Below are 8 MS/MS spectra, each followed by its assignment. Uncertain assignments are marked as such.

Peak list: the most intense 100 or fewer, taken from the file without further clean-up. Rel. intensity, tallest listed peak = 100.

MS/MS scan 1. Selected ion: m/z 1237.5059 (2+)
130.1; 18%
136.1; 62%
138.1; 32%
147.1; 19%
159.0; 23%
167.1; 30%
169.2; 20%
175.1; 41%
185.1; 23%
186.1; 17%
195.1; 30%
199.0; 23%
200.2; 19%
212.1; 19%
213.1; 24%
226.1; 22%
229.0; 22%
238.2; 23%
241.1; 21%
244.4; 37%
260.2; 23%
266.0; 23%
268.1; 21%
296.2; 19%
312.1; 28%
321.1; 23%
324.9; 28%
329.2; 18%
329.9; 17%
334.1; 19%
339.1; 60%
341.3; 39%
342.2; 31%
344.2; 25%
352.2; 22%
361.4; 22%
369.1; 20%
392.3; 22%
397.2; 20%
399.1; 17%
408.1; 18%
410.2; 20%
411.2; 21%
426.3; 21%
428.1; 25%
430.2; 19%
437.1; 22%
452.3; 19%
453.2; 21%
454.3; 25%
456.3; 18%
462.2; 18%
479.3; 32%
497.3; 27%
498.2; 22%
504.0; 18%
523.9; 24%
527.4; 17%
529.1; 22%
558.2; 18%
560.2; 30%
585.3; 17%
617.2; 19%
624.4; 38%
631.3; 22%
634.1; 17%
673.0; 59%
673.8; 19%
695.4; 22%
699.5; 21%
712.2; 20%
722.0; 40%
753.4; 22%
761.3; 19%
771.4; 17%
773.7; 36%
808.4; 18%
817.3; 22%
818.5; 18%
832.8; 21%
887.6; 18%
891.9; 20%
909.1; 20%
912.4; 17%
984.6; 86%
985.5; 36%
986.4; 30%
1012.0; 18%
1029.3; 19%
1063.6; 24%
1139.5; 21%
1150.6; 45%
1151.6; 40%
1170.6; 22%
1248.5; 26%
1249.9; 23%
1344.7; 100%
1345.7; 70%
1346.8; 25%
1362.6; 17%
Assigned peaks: none
Proposed sequence: unidentified
Measured neutral mass: 2472.997 Da

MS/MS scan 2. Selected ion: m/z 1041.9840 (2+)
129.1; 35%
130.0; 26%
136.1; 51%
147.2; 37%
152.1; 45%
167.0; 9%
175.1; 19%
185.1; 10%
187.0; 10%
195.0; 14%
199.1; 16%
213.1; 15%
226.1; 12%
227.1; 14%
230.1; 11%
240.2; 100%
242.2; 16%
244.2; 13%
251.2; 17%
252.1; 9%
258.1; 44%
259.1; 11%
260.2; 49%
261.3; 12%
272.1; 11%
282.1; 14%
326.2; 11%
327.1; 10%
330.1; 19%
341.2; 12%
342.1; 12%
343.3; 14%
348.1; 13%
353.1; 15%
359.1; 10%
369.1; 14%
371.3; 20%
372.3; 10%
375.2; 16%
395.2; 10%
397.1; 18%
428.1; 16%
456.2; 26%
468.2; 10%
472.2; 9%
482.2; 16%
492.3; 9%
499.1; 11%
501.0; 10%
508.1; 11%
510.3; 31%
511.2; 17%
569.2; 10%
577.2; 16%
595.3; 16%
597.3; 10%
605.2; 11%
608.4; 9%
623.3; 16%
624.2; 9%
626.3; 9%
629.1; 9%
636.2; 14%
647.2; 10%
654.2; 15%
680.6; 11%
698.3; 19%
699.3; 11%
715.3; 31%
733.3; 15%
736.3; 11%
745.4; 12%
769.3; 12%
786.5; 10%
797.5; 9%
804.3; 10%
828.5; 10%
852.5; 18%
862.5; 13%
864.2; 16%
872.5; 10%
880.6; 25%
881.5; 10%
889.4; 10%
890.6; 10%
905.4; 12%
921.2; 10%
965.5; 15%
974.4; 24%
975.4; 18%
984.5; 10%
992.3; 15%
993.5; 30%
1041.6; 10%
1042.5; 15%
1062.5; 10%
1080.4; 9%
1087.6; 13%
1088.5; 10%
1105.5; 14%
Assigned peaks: b3-H2O at 240.2 | y2 at 260.2 | b3 at 258.1 | y1 at 147.2 | y1-H2O at 129.1 | b9 at 880.6 | b4 at 371.3 | a9 at 852.5 | y2-H2O at 242.2 | y5 at 577.2 | y3 at 375.2 | y7-H3PO4 at 733.3 | a4 at 343.3 | y11-H3PO4 at 1105.5 | b9-H2O at 862.5 | y9-H3PO4 at 905.4 | a3 at 230.1 | b9 iso1 at 881.5
Proposed sequence: GSIILDSGHLSTASS(ph)SDDLK
Chance of being right: 40%
Alternative assignments: GSIILDSGHLSTAS(ph)SSDDLK, 25%; GSIILDSGHLST(ph)ASSSDDLK, 15%; GSIILDSGHLSTASSS(ph)DDLK, 10%
Source protein: Unconventional myosin-XVIIIa (Myo18a, Q9JMH9); Measured neutral mass: 2081.953 Da

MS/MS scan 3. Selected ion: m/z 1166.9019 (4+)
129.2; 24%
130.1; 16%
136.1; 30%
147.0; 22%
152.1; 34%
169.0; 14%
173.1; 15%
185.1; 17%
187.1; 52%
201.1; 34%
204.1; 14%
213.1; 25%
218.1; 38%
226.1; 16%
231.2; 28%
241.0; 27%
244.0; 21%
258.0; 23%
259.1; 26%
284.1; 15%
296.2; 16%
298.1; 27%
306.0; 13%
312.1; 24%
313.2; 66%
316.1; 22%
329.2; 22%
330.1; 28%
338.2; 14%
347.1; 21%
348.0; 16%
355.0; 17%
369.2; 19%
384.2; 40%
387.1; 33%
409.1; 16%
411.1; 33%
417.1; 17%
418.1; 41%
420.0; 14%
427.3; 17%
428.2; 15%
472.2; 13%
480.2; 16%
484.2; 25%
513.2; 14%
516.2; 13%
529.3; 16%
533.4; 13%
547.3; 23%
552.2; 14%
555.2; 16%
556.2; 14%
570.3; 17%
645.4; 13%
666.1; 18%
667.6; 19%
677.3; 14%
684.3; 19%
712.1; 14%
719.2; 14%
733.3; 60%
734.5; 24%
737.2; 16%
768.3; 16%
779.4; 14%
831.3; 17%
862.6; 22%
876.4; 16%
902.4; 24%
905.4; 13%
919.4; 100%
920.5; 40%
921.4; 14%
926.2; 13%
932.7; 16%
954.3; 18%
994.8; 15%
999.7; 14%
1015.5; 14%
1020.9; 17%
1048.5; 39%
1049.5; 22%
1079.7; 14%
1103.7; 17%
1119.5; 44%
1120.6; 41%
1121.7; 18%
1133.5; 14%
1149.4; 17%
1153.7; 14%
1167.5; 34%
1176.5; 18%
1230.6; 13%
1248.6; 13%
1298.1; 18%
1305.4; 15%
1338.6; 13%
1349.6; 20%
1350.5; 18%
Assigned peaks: y9 at 919.4 | b3-H3PO4 at 313.2 | y7 at 733.3 | y11 at 1119.5 | y4 at 418.1 | y9 iso1 at 920.5 | b4-H3PO4 at 384.2 | y10 at 1048.5 | y2 at 218.1 | y2-NH3 at 201.1 | b3 at 411.1 | y7 iso1 at 734.5 | y9-NH3 at 902.4 | y5 at 547.3 | y3-H2O at 329.2 | y1 at 147.0 | y10 iso1 at 1049.5 | y3 at 347.1 | y13 at 1349.6 | y13 iso1 at 1350.5 | b2-H3PO4 at 185.1 | y5-H2O at 529.3 | b5-H3PO4 at 513.2 | y12-H2O at 1230.6 | y12 at 1248.6
Proposed sequence: S(ph)DQAEEGGS(ph)EKEGS(ph)S(ph)EKDEGEQEEEEGETEAEGEGEEAEAK
Chance of being right: 90%
Source protein: Neurofilament medium polypeptide (Nefm, P08553); Measured neutral mass: 4663.578 Da; Stretches of unproven order: S1-Q3, A4-E28, G33-E34, G35-E36

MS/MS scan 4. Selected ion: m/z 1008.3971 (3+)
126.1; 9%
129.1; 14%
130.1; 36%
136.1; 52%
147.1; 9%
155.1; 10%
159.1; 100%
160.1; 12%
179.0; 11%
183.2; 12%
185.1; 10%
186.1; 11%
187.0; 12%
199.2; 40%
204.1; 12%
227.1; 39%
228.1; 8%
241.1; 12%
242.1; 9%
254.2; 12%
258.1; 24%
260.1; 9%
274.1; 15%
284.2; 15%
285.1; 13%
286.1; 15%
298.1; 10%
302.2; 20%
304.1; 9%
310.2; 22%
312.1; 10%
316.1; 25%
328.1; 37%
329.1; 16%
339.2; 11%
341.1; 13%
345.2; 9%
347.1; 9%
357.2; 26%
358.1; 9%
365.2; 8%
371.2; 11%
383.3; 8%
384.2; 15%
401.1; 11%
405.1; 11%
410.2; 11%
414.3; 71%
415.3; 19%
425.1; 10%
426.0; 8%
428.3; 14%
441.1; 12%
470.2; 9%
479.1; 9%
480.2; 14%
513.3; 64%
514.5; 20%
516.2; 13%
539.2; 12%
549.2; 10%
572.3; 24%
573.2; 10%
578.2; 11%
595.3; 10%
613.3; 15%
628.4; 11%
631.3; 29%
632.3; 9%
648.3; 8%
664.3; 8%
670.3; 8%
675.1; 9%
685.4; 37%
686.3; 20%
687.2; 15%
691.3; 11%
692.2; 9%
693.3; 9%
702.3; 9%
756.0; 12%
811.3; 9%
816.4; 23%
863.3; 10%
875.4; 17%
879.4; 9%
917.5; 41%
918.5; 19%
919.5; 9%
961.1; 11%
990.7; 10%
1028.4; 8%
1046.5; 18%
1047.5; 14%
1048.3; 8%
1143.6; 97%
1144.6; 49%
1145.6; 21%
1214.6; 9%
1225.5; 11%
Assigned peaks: Imm-W at 159.1 | y11 at 1143.6 | y4 at 414.3 | y5 at 513.3 | y11 iso1 at 1144.6 | y9 at 917.5 | y7 at 685.4 | y1-NH3 at 130.1 | y3 at 357.2 | a2 at 258.1 | y8 at 816.4 | y7 iso1 at 686.3 | y5 iso1 at 514.5 | y9 iso1 at 918.5 | y4 iso1 at 415.3 | y10 at 1046.5 | b2 at 286.1 | y1-H2O at 129.1 | y10 iso1 at 1047.5 | y13(2+) at 691.3 | b3 at 401.1 | y6 at 628.4 | b7-H2O at 863.3 | y1 at 147.1 | y12 at 1214.6 | y2 at 260.1 | b4-H2O at 470.2 | y3 iso1 at 358.1
Proposed sequence: WVDSS(ph)PENSGSDWDS(ph)APETMGDVGPLK
Chance of being right: 30%
Alternative assignments: WVDSS(ph)PENS(ph)GSDWDSAPETMGDVGPLK, 15%; WVDS(ph)S(ph)PENSGSDWDSAPETMGDVGPLK, 15%; WVDSS(ph)PENSGS(ph)DWDSAPETMGDVGPLK, 15%
Measured neutral mass: 3022.169 Da

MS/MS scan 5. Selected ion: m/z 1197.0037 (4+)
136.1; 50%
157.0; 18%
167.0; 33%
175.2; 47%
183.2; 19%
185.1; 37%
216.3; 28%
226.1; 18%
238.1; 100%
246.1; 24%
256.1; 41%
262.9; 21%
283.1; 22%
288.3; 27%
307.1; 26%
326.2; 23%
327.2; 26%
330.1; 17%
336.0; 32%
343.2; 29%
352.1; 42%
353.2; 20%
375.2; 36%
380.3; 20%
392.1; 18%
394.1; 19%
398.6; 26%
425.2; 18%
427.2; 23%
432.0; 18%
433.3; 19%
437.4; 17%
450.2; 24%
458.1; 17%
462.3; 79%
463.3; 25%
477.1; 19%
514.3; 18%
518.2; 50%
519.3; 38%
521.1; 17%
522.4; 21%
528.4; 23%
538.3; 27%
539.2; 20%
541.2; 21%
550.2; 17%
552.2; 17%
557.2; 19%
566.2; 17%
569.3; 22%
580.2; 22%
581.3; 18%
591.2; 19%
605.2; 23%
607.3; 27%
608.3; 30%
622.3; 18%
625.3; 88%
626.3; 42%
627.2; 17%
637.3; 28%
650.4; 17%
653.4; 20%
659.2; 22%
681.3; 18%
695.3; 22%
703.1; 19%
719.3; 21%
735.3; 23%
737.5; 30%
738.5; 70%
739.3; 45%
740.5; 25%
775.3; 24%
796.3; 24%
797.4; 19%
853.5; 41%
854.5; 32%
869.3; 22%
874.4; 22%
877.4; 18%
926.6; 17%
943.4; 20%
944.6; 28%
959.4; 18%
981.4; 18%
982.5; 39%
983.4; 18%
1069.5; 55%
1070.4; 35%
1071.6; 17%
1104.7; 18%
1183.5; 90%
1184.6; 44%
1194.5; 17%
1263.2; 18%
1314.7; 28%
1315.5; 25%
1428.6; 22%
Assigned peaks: none
Proposed sequence: unidentified
Measured neutral mass: 4783.986 Da

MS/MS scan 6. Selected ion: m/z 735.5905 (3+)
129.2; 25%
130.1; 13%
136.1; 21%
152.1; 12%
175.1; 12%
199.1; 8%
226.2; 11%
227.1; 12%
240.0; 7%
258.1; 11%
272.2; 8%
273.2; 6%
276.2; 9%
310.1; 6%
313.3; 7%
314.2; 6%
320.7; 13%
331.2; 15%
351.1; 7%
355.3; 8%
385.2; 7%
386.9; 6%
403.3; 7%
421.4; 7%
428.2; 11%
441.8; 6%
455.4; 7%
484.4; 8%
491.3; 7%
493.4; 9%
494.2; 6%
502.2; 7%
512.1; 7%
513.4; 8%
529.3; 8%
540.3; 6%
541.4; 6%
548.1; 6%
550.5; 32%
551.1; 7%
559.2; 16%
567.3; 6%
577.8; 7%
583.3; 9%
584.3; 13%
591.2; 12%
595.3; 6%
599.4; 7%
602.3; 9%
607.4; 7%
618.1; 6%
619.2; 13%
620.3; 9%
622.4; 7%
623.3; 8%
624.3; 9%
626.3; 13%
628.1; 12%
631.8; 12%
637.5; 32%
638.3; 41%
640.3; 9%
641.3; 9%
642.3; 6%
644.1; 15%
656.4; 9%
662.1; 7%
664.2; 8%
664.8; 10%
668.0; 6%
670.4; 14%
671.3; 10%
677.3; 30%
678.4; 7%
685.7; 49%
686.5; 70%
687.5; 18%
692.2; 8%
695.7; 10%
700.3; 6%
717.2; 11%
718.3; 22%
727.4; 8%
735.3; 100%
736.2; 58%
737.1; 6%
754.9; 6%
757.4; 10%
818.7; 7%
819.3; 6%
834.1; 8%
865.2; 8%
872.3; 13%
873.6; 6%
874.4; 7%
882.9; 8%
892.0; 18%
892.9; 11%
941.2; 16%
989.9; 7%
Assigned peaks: y9(2+) at 550.5 | y1-H2O at 129.2 | y5 at 559.2 | y8-H3PO4 at 872.3 | y11(2+) at 717.2 | b2 at 226.2 | y7-H3PO4 at 757.4 | y2 at 276.2 | b3 at 355.3 | b5 at 529.3 | y4 at 502.2 | b8-H3PO4(2+) at 421.4 | b7(2+) at 386.9
Proposed sequence: KPESSKDS(ph)S(ph)EDES(ph)GPEEK
Chance of being right: 80%
Alternative assignments: KPESS(ph)KDSS(ph)EDES(ph)GPEEK, 5%
Source protein: ADP-ribose glycohydrolase MACROD2 (Macrod2, Q3UYG8); Measured neutral mass: 2203.750 Da

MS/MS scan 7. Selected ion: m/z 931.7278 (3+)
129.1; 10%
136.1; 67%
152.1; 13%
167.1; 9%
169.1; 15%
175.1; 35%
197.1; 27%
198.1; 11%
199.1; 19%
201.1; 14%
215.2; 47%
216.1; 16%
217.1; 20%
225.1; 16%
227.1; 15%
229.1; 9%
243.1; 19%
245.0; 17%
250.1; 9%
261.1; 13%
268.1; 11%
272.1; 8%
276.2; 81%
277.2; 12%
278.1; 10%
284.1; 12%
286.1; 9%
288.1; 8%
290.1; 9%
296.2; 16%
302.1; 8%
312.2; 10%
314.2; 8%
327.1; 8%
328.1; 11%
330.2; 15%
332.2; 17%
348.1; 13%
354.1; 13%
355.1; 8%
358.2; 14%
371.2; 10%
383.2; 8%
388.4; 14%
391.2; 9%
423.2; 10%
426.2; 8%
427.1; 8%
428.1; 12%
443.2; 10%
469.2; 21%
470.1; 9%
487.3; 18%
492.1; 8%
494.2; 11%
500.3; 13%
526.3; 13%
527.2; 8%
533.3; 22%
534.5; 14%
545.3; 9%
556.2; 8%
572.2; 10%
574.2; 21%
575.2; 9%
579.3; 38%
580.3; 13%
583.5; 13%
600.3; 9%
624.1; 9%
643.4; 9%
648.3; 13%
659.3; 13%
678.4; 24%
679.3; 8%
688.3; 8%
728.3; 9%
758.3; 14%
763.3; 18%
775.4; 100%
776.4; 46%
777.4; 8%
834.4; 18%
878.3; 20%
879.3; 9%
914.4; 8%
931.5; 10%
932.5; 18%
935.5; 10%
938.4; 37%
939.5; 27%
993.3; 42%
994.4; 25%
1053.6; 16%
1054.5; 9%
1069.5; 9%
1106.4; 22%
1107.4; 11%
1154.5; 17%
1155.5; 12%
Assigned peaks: y7 at 775.4 | y2 at 276.2 | Imm-Y at 136.1 | a2 at 215.2 | y7 iso1 at 776.4 | y5 at 579.3 | y8 at 938.4 | y1 at 175.1 | y8 iso1 at 939.5 | y6 at 678.4 | b4-H2O at 469.2 | b2 at 243.1 | b4 at 487.3 | y10 at 1154.5 | y9 at 1053.6 | y5 iso1 at 580.3 | y10 iso1 at 1155.5 | y9 iso1 at 1054.5 | b5 at 600.3 | b4-H2O iso1 at 470.1 | y3 at 391.2 | y6 iso1 at 679.3
Proposed sequence: EIEDLSQSQS(ph)PESETDYPVSTDTR
Chance of being right: 45%
Alternative assignments: EIEDLS(ph)QSQSPESETDYPVSTDTR, 25%; EIEDLSQS(ph)QSPESETDYPVSTDTR, 15%; EIEDLSQSQSPES(ph)ETDYPVSTDTR, 10%
Source protein: Neurobeachin (Nbea, Q9EPN1); Measured neutral mass: 2792.162 Da

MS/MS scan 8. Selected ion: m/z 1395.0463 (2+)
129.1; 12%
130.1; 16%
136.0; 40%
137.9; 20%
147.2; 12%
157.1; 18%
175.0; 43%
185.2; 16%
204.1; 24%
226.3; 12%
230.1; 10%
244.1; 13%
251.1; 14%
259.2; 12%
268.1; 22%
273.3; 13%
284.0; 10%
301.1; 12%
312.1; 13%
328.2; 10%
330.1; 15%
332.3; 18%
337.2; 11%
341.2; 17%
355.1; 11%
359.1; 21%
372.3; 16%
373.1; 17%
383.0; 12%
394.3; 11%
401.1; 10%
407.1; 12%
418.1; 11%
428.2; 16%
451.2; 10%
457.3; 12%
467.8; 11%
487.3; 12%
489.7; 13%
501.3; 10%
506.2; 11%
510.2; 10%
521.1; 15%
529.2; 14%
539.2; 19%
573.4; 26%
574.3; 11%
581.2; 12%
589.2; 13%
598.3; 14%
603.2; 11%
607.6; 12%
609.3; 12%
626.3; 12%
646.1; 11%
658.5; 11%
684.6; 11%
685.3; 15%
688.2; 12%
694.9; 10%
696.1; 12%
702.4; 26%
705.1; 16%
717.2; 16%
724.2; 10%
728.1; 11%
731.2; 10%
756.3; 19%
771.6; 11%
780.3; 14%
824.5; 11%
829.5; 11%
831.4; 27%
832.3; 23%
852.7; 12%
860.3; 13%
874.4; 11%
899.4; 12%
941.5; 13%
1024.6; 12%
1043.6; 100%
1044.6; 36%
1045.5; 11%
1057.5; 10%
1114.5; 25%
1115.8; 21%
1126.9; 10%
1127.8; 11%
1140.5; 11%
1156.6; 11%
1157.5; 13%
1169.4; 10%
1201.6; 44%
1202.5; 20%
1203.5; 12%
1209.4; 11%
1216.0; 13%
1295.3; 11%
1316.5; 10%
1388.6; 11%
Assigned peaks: y9 at 1043.6 | y11 at 1201.6 | y1 at 175.0 | y9 iso1 at 1044.6 | y7 at 831.4 | y5 at 573.4 | y6 at 702.4 | y10 at 1114.5 | y3 at 359.1 | y11 iso1 at 1202.5 | y1-H2O or b2-H3PO4 at 157.1 | a4 at 428.2 | b3-H3PO4 at 244.1 | y12 at 1316.5
Proposed sequence: S(ph)SSNESFS(ph)SNQSADSAPDEETLALR
Chance of being right: 15%
Alternative assignments: S(ph)SSNESFSS(ph)NQSADSAPDEETLALR, 10%; S(ph)SSNES(ph)FSSNQSADSAPDEETLALR, 10%; SS(ph)SNESFS(ph)SNQSADSAPDEETLALR, 5%
Measured neutral mass: 2788.078 Da

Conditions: The sample comes from Mus musculus. Source instrument: Orbitrap Fusion Lumos. Fragment m/z values are accurate only to about 0.5.